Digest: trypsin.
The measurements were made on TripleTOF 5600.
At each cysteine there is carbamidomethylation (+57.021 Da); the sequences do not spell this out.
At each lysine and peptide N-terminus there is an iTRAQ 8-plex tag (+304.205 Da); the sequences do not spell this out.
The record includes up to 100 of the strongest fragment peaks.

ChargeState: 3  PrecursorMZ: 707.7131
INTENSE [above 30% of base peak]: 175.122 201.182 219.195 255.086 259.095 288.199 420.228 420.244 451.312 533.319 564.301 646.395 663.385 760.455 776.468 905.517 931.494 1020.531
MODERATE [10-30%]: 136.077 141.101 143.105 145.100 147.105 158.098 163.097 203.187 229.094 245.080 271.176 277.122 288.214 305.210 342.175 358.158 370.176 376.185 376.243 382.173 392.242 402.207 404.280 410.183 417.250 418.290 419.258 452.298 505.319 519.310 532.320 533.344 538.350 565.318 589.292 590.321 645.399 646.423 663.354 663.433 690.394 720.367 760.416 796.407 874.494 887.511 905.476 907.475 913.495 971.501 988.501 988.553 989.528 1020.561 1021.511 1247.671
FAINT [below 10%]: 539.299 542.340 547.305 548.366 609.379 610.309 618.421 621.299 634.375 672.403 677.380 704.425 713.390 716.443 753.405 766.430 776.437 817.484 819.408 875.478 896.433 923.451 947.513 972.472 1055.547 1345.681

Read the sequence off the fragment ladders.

The precursor's neutral mass is 2120.117 Da, given m/z 707.7131 and charge 3+.

With water plus a proton (19.018) as the starting point, the y ladder from the C-terminus reads:
y1 175.122: +156.104 = R
y2 288.199: +113.077 = L/I
y3 417.250: +129.051 = E
y5 663.385: +246.135 = perhaps F + V (order unknown)
y6 776.468: +113.083 = L/I
y7 905.517: +129.049 = E
y8 1020.531: +115.014 = D
y ion 1247.671: +227.140 = perhaps A + R, or L/I + N, or Q + V (order unknown)
From the end of the y ladder to the whole peptide (MH+): 873.45 = a gap, left open

Series: b; read from: N-terminus; start: a proton (1.007):
b1 420.244: +419.237 = D with the terminal +304.21
b2 533.319: +113.075 = L/I
b3 646.395: +113.076 = L/I
b4 760.455: +114.060 = N
b5 874.494: +114.039 = N
b ion 988.553: +114.059 = perhaps N, or G + G

Joining the ladders at b 988.553 and y 1020.531: 113.05 = L/I

Result: DLLNN{114.059}LDEL{246.135}ELR, incomplete where a mass is shown. I and L are not distinguished.

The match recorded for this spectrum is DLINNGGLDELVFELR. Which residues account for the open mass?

The gap of 114.059 is GG, calculated 114.043.
The gap of 246.135 is VF, calculated 246.137.
Total: 2120.142 Da calculated, 2120.117 Da from the precursor.

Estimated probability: 99%
Interpreted peaks:
175.122 y(1)
288.199 y(2)
417.250 y(3)
663.385 y(5)
776.468 y(6)
905.517 y(7)
1020.531 y(8)
1247.671 y(11)
420.244 b(1)
533.319 b(2)
646.395 b(3)
760.455 b(4)
874.494 b(5)
988.553 b(7)
1345.681 b(10)
271.176 y(2)-NH3
887.511 y(7)-H2O
913.495 b(6)-H2O
971.501 b(7)-NH3
392.242 a(1)
505.319 a(2)
618.421 a(3)
229.094 internal NGG
376.185 internal VFE